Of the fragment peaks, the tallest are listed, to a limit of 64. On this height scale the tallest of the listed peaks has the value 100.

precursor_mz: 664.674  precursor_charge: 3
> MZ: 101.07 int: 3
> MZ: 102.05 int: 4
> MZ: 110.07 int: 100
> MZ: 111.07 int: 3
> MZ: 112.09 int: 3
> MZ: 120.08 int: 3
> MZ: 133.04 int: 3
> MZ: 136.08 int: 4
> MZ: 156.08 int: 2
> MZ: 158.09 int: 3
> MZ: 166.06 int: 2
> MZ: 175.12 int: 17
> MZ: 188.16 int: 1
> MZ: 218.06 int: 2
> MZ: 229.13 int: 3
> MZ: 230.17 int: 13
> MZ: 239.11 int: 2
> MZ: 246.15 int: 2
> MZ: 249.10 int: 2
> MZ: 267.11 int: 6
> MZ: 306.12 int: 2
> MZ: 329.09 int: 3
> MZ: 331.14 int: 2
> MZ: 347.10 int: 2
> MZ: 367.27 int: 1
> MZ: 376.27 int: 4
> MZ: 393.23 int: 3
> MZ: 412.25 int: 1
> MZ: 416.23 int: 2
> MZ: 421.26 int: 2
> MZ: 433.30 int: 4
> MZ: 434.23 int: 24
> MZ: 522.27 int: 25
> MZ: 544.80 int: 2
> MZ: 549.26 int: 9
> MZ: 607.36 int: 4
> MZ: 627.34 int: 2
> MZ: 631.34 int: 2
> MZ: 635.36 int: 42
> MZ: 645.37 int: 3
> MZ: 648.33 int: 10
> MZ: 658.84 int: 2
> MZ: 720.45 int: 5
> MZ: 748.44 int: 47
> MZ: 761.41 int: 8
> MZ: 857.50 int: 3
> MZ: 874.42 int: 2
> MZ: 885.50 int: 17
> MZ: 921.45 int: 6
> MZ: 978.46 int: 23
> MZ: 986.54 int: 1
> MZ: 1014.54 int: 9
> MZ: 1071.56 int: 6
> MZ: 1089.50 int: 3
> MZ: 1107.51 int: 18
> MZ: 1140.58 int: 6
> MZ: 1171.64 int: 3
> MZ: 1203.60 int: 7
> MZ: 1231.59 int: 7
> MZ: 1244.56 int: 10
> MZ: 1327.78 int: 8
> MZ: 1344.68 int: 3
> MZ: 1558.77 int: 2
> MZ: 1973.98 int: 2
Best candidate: [TMT6plex]-YEIIHEGC[Carbamidomethyl]LVDSTAR
How sure: almost certain
Modified residues: a TMT 6/10/11-plex tag on the N-terminus and carbamidomethylation on C8; Calculated mass: 1990.9985 Da; Share of listed intensity explained: 89%; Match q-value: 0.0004; Precursor neutral mass: 1991.000 Da; Residues the ladder does not order: S12-T13
Labelled peaks: 102.05: immonium E, 110.07: immonium H, 111.07: immonium H 13C, 112.09: immonium R-NH3, 133.04: immonium C(cam), 136.08: immonium Y, 158.09: y1-NH3, 175.12: y1, 218.06: int GC[Carbamidomethyl], 229.13: y2-NH3, 230.17: whole tag, 239.11: int HE-CO, 246.15: y2, 249.10: int HE-H2O, 267.11: int HE, 329.09: int EGC[Carbamidomethyl]-H2O, 331.14: int GC[Carbamidomethyl]L, 347.10: int EGC[Carbamidomethyl], 393.23: b1, 416.23: y4-H2O, 434.23: y4, 522.27: b2, 549.26: y5, 607.36: a3, 635.36: b3, 648.33: y6, 720.45: a4, 748.44: b4, 761.41: y7, 857.50: a5, 885.50: b5, 921.45: y8, 978.46: y9, 986.54: a6, 1014.54: b6, 1071.56: b7, 1089.50: y10-H2O, 1107.51: y10, 1203.60: a8, 1231.59: b8, 1244.56: y11, 1344.68: b9, 1558.77: b11

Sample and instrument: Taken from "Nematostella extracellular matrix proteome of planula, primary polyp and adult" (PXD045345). Species sampled: Nematostella vectensis. Experimental condition: material: decellularized mesoglea (extracellular matrix). The protease used was trypsin. Acquired on Q Exactive.